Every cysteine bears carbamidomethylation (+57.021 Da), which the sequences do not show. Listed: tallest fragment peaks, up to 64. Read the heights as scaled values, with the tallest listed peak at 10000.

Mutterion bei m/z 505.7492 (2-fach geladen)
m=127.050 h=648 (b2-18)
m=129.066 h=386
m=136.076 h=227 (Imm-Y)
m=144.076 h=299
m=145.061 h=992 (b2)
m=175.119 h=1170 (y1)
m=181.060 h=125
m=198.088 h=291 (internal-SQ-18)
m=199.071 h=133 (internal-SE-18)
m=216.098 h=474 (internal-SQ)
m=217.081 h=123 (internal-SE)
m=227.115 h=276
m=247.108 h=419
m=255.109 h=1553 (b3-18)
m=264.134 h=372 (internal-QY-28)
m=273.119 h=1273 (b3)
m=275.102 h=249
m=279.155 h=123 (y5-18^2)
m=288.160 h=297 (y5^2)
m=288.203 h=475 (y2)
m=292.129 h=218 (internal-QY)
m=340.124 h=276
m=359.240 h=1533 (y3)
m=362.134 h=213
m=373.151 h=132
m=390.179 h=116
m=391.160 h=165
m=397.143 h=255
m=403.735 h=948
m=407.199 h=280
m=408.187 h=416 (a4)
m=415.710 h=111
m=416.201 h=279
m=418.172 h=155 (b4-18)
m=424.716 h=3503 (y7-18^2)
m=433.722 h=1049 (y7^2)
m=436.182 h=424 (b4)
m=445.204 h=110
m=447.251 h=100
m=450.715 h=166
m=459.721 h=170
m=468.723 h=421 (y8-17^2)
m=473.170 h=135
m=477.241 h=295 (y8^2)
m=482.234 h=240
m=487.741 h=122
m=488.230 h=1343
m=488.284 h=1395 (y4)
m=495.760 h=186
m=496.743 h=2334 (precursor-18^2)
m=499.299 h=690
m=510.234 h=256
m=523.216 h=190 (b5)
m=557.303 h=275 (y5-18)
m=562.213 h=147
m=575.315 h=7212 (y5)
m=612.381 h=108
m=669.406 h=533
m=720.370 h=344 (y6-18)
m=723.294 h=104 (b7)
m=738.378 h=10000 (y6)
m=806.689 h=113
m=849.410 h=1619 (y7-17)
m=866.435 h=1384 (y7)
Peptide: GSQYSEAIR (confidence 99%)
Modifications: none | Monoisotopic mass: 1009.4829 Da | Precursor error: +1.0 ppm | Matched intensity: 82% | Bonds covered: 8 of 8 | From protein: Elongator complex protein 1 (elp1, O59704) | Position in protein: 1030-1038 | Residues whose order the peaks leave open: none

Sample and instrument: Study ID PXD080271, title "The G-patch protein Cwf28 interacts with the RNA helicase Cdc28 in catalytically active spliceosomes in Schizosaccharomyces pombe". The sample was taken from Schizosaccharomyces pombe. Experimental condition: strain: h- cwf28-TAP::KanMX4; genotype: Cwf28 C-terminally TAP-tagged; material: tandem affinity purification eluate from cells; treatment: bait: Cwf28-TAP; medium: YE + 5S, 32 °C; extract: tandem affinity purification, tryptic digest. Proteins were digested with trypsin. Note that the data were acquired on LTQ Orbitrap Elite with HCD fragmentation.